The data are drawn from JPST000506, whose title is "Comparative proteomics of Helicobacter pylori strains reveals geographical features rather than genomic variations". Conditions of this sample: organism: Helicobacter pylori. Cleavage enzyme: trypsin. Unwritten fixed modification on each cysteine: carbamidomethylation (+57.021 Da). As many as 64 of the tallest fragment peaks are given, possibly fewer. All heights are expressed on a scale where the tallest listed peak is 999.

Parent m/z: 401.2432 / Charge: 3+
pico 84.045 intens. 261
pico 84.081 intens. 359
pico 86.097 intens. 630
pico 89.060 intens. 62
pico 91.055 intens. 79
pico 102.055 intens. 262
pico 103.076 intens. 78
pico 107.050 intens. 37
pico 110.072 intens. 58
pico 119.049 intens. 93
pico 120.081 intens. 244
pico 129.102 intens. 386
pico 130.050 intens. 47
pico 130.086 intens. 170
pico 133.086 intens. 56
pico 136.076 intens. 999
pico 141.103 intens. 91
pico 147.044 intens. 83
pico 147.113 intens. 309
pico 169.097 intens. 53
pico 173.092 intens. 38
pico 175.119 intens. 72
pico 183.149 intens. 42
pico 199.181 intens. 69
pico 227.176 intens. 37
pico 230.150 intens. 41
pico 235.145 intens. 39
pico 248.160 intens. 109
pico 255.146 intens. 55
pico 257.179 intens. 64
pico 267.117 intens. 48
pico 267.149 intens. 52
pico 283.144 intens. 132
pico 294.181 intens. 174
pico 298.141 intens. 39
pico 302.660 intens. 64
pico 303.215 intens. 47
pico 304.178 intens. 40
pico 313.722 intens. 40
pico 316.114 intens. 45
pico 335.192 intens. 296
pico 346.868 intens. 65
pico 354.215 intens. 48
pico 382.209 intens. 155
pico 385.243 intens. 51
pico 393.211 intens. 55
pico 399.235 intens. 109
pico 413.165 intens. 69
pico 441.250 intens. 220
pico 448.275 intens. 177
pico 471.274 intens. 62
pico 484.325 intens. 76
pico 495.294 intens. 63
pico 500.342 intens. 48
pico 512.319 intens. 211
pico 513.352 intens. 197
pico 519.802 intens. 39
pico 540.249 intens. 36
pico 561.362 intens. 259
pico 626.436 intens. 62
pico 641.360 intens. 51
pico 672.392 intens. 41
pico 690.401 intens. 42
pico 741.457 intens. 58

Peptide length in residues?
Peptide length = 11 residues.

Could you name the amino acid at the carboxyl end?
That is lysine (K).

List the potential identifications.
  KVGNIELISTK | 99%

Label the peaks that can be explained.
{"immonium E-18": 84.045, "immonium K-17": 84.081, "immonium L/I": 86.097, "immonium E": 102.055, "y1-18": 129.102, "y1-17": 130.086, "y1": 147.113, "y2-18": 230.150, "y2": 248.160, "y3": 335.192, "b4-17": 382.209, "b4": 399.235, "y4": 448.275, "a5": 484.325, "b5-17": 495.294, "b5": 512.319, "y5": 561.362, "b6": 641.360, "y6-18": 672.392, "y6": 690.401}

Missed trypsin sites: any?
1 left uncut: after K1.

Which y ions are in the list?
y1, y2, y3, y4, y5 and y6.